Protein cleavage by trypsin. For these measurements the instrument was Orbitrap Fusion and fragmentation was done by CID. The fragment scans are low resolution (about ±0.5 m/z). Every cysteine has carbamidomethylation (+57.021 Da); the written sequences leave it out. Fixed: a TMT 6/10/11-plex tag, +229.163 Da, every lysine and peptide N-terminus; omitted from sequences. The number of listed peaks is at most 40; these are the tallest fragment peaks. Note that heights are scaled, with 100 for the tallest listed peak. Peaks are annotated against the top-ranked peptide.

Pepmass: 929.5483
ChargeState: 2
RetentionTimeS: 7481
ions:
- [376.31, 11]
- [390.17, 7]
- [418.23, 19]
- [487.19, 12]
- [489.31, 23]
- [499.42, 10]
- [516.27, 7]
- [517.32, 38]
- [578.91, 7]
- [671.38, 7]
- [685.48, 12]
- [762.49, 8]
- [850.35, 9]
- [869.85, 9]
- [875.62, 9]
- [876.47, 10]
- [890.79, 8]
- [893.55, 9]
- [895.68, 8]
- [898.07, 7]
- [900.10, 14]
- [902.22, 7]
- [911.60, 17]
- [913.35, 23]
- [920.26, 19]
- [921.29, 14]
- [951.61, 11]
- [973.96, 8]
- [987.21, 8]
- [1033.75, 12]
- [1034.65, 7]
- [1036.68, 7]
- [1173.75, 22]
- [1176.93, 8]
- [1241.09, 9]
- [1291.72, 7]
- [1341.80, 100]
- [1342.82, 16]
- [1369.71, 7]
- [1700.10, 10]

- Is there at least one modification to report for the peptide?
  No modification to report.

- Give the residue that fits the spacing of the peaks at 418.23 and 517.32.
  Difference 99.09, in line with valine (V) (residue mass 99.07).

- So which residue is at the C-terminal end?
  The residue is lysine (K).

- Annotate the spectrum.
    376.31 y1
  762.49 y4
  1173.75 y8
  1341.80 y10
  671.38 y10^2
  418.23 b2
  517.32 b3
  685.48 b5
  895.68 b7
  1369.71 b11
  499.42 b3-H2O
  390.17 a2
  489.31 a3 or y2
  1342.82 y10 isotope

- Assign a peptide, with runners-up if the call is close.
  TSVPAPLNSCLLK, firm

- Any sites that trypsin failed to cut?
  The peptide contains none.

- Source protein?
  General transcription factor 3C polypeptide 4 (GTF3C4, Q9UKN8), residues 107 to 119.

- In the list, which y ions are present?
  y1, y4, y8 and y10.

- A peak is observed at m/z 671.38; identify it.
  m/z 671.38, ion y10^2, the last 10 residues (PAPLNSCLLK), charge 2+.